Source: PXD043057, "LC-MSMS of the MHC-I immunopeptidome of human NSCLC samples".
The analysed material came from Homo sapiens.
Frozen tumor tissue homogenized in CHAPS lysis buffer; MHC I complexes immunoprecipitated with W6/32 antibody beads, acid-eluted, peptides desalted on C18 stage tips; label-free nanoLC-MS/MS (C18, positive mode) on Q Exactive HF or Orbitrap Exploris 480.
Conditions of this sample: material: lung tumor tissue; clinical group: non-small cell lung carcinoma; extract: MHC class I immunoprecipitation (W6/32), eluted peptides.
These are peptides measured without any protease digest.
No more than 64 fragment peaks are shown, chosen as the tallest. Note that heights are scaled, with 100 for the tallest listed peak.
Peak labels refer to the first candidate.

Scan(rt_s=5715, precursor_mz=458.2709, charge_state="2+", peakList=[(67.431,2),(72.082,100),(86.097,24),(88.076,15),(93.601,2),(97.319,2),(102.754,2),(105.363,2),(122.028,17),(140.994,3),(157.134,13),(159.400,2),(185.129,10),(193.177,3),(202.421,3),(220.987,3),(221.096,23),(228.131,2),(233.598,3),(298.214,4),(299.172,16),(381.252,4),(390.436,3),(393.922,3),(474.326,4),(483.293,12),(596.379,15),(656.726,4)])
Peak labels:
y1 +C: 122.028
y2 +V: 221.096
b2 +AL: 185.129
b3 +I: 298.214
b5 +GQ: 483.293
b6 +L: 596.379
a2: 157.134
internal IGQ: 299.172
imm. V: 72.082
imm. L/I: 86.097
Top hit: ALIGQLVVC
Confidence in the match: very strong
Alternative assignments: none close
PTMs: none; Chemical formula: C41H74N10O11S; Calculated mass: 914.5259 Da; Explained intensity: 78%; Cleavages seen: 6 of 8; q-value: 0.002; Protein: RING finger protein 145 (RNF145, Q96MT1); Position in protein: 126-134; Order not fixed by the main ion series: A1-L2, G4-Q5